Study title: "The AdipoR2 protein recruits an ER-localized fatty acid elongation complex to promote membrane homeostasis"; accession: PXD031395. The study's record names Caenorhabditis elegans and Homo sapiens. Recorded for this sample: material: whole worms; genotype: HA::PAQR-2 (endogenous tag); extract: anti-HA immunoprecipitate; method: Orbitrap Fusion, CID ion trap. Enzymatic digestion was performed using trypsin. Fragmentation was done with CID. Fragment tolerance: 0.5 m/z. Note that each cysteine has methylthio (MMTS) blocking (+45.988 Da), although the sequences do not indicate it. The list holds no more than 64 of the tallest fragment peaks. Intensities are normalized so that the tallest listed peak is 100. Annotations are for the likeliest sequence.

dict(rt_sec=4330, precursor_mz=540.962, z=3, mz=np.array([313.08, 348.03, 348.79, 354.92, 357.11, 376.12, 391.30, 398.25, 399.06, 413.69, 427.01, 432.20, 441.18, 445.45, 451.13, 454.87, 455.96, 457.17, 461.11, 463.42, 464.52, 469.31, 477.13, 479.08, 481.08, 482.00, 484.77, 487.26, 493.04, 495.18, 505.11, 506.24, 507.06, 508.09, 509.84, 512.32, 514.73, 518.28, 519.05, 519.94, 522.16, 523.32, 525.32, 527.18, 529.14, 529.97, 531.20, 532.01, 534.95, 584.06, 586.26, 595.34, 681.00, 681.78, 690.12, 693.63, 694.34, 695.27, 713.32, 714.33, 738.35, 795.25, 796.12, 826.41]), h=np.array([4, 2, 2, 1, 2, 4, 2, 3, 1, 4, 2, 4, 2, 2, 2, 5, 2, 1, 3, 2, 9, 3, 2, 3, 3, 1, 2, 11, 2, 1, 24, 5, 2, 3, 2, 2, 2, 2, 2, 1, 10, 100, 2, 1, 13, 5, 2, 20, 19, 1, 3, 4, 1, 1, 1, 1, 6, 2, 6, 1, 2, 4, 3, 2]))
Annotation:
432.20: y4
694.34: y6
795.25: y7
398.25: y7++
454.87: y8++
713.32: b6
413.69: b7++
464.52: b8++
595.34: b10++
534.95: parent-H2O+++
695.27: y6 13C
714.33: b6 13C
796.12: y7 13C
Peptide: KIEITQLTCLGLDK
Probability correct: 0.99
Mods: only the fixed ones; Molecular formula: C70H125N17O22S2; Matched intensity: 20%; Source protein: Uterine Lumin Expressed/locailized (ule-3, Q18947); Species: Caenorhabditis elegans; Residues whose order the peaks leave open: K1-Q6, C9-L10, G11-K14